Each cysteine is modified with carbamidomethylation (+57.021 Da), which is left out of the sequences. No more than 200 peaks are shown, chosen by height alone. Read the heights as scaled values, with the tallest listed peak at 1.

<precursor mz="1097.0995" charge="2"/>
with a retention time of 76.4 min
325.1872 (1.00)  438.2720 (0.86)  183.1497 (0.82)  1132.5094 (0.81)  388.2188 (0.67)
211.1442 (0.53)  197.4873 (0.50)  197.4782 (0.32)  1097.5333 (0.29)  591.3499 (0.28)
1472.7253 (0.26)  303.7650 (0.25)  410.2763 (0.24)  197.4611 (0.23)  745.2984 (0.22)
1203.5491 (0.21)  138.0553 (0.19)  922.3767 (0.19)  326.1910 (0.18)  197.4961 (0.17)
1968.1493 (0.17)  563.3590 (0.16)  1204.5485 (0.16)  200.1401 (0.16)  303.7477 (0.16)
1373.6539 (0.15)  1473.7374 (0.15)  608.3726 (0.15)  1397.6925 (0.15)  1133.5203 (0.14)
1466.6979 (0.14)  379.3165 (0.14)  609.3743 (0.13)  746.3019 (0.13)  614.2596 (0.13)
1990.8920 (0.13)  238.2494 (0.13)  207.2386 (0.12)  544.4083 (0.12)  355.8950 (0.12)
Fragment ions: 325.1872 (int PIN), 438.2720 (int LPIN), 1132.5094 (y10), 388.2188 (y4), 591.3499 (b6-NH3), 1472.7253 (y14), 745.2984 (int PLCENM), 1203.5491 (y11), 922.3767 (y8), 326.1910 (int PIN iso1), 1204.5485 (y11 iso1), 1373.6539 (y13), 1473.7374 (y14 iso1), 608.3726 (b6), 1133.5203 (y10 iso1), 746.3019 (int PLCENM iso1), 614.2596 (int PLCEN)
Likeliest peptide: LGLPINIVGLAPLCENMPSGK
Conf.: 90%
Modified residues: only the fixed ones
Elemental formula: C97H165N25O28S2
Calculated mass: 2192.1697 Da
Share of listed intensity explained: 52%
Backbone bonds with an ion: 7 of 20
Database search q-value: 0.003
Observed mass: 2192.184 Da
Residues whose order the peaks leave open: L1-N6, G9-L10, P12-L13, C14-M17, P18-K21

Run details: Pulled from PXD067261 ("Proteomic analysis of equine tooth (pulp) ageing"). Origin (species): Equus caballus. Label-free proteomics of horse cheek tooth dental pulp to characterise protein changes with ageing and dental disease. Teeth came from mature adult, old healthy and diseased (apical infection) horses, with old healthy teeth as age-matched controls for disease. Recorded for this sample: material: dental pulp of cheek tooth; extract: guanidine hydrochloride extract. For digestion, trypsin was used. The instrument used was Q Exactive HF.